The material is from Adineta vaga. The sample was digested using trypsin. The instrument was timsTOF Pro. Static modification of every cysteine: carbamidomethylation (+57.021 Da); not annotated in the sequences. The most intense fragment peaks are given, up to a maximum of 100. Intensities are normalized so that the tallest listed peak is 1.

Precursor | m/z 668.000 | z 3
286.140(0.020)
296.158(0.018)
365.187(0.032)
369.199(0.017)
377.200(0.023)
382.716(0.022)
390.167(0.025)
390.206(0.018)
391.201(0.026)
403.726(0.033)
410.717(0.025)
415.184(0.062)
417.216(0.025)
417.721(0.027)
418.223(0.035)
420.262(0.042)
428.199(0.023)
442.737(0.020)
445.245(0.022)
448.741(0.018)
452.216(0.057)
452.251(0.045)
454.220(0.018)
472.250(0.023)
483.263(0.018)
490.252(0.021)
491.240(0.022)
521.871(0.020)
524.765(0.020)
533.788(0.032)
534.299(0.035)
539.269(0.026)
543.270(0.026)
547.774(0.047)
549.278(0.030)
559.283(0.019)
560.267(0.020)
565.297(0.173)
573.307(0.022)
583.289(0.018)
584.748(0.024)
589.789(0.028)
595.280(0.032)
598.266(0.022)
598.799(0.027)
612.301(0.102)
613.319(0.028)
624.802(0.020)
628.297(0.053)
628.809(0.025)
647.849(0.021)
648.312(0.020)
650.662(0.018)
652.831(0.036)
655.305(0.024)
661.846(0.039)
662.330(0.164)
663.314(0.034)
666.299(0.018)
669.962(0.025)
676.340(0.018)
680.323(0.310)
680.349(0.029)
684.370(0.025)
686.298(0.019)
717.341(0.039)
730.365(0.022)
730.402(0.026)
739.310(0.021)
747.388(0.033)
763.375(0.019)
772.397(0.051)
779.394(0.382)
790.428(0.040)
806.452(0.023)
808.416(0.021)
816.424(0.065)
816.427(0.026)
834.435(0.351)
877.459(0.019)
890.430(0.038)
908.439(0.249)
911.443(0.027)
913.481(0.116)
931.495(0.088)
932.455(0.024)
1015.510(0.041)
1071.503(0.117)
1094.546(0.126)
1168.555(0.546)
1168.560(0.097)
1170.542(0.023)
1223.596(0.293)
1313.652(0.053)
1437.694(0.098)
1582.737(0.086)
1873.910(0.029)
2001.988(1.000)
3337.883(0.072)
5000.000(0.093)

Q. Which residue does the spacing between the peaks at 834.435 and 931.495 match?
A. The interval measures 97.060 and matches proline (P), residue mass 97.053.

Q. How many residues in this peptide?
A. Residues: 17.

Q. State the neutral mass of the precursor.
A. With 1.00728 as the proton mass, (m/z − 1.00728) × 3 = 2000.978 Da.

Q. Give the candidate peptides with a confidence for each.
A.
1) KYKPDTTPYEVDLSSMK (confidence 99%)

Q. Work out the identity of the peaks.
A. 2001.988: precursor, 1168.555: y10, 779.394: y7, 834.435: b7, 680.323: y6, 1223.596: b10, 908.439: y8, 565.297: y5, 662.330: precursor-NH3^3+, 1094.546: b9, 1071.503: y9, 913.481: b8-H2O, 612.301: b10^2+, 1437.694: b12, 931.495: b8, 1582.737: y14, 816.424: b7-H2O, 415.184: internal PDTT, 452.216: y4, 547.774: b9^2+, 420.262: b3, 661.846: b11^2+, 717.341: internal PYEVDL, 890.430: y8-H2O, 652.831: b11-H2O^2+, 663.314: y6-NH3, 365.187: y3, 1873.910: y16, 417.721: b7^2+, 539.269: b9-NH3^2+, 390.167: internal PYE, 390.206: y7^2+